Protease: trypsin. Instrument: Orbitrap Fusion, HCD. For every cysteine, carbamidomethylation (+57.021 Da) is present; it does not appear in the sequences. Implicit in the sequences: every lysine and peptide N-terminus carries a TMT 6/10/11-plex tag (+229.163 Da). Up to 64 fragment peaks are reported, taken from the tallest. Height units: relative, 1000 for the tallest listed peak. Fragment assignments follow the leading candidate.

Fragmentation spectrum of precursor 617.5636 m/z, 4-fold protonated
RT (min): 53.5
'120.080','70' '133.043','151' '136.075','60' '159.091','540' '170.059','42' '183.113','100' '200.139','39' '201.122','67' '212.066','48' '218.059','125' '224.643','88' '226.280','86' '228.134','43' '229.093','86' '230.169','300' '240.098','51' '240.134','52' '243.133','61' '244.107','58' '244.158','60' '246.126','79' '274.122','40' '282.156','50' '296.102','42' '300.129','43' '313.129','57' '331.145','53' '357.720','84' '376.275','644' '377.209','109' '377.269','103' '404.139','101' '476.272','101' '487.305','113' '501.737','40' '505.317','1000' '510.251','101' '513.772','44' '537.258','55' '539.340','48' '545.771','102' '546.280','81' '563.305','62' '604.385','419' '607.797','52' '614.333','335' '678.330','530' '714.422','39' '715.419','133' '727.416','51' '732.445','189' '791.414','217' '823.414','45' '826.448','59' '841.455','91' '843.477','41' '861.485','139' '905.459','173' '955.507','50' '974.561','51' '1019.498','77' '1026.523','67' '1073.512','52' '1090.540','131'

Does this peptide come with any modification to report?
Yes, the peptide has oxidation on M1.

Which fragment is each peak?
y1 +K 376.28 | y2 +E 505.32 | y3 +V 604.39 | y4 +Q 732.45 | y5 +E 861.49 | y6 +L 974.56 | b2 +M(+15.99)V 476.27 | b3 +S 563.31 | b4 +D 678.33 | b5 +I 791.41 | b6 +N 905.46 | b7 +N 1019.50 | b8 +A 1090.54 | y2-H2O 487.31 | y2-H2O^2 244.16 | y4-NH3 715.42 | y4-H2O^2 357.72 | y5-H2O 843.48 | b4-CH4SO 614.33 | b5-CH4SO 727.42 | b6-CH4SO 841.46 | b7-CH4SO 955.51 | b8-NH3 1073.51 | int. IN-CO 200.14 | int. GC 218.06 | int. IN 228.13 | int. NN 229.09 | int. LE 243.13 | int. WG 244.11 | int. CL-CO 246.13 | int. CL 274.12 | int. NNA 300.13 | int. GCL 331.15 | int. WGC 404.14 | immonium C(cam) 133.04 | immonium W 159.09 | cleaved tag 230.17

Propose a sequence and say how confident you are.
1. M(+15.99)VSDINNAWGCLEQVEK (prob. 0.99)

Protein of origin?
Alpha-actinin-1 (ACTN1, P12814), residues 360 to 376.

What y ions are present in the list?
y1, y2, y3, y4, y5 and y6.

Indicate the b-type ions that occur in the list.
b2, b3, b4, b5, b6, b7 and b8.